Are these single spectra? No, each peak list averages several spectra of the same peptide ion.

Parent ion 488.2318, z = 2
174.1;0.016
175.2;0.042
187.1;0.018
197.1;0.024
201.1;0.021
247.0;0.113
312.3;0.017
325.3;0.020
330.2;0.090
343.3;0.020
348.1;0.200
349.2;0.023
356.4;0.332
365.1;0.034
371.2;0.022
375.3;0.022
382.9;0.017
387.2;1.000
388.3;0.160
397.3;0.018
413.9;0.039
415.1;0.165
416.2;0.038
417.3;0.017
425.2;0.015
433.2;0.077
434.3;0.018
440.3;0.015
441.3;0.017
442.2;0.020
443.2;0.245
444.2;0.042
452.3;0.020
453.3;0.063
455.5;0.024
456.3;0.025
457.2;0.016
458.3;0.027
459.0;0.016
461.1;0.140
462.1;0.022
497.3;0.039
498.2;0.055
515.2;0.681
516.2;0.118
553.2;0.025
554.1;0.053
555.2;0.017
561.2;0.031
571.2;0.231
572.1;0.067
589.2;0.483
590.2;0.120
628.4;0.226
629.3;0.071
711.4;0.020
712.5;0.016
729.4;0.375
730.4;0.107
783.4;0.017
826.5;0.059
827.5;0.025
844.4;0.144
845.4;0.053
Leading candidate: MDTLQPDR (very high, 99%)
Source protein: Lipid kinase YegS (yegS, P76407)
Taxon: Escherichia coli
Assigned peaks:
175.2,y1
247.0,b2
330.2,b3-H2O
348.1,b3
356.4,y6-H2O++
387.2,y3
388.3,y3 isotope
433.2,a4
443.2,b4-H2O
444.2,b4-H2O isotope
461.1,b4
462.1,b4 isotope
497.3,y4-H2O
498.2,y4-NH3
515.2,y4
516.2,y4 isotope
561.2,a5
571.2,b5-H2O
572.1,b5-H2O isotope
589.2,b5
590.2,b5 isotope
628.4,y5
629.3,y5 isotope
711.4,y6-H2O
729.4,y6
730.4,y6 isotope
844.4,y7
845.4,y7 isotope

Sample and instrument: Species sampled: Escherichia coli. Fragmented by CID. Low-resolution MS/MS; allow 0.5 m/z on fragment masses.